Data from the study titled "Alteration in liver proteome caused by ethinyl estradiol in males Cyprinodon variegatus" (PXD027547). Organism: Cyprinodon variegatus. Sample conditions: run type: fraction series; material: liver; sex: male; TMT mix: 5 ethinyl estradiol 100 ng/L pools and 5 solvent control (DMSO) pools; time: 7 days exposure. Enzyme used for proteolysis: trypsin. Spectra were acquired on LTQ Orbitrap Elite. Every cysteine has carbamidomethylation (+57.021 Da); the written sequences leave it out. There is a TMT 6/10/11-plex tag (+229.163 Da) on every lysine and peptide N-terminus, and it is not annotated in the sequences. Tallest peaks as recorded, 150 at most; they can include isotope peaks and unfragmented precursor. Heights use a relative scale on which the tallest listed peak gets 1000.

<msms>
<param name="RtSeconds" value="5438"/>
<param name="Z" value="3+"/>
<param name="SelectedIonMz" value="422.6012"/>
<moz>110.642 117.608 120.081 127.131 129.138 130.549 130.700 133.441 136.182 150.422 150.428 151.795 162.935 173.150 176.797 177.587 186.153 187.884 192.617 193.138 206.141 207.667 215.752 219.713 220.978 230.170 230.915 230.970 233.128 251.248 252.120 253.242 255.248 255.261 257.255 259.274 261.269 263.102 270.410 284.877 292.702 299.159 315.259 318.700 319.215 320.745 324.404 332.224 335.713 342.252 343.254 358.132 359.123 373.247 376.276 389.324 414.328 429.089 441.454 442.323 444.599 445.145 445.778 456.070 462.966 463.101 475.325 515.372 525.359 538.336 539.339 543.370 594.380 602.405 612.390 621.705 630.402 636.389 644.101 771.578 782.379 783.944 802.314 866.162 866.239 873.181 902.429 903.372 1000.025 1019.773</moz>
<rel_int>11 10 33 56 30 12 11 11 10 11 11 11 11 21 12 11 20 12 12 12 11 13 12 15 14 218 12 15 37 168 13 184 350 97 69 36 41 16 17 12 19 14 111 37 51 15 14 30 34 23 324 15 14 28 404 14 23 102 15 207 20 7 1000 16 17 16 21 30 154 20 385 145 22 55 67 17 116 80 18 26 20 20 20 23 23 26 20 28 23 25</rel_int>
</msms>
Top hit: IVTSPYK, highly likely, 95%
Chemical formula: C54[13C]8H102N10[15N]2O15
Theoretical neutral mass: 1264.7797 Da
Explained intensity: 43%
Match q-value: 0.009
From protein: Complement C3-like (A0A3Q2EAS2)
Peak annotations:
- reporter, 127.13
- reporter, 129.14
- whole tag, 230.17
- a1, 315.26
- y3(2+), 318.70
- b1, 343.25
- y1, 376.28
- a2, 414.33
- b2, 442.32
- a3, 515.37
- b3-H2O, 525.36
- y2, 539.34
- b3, 543.37
- a4, 602.41
- b4-H2O, 612.39
- b4, 630.40
- y3, 636.39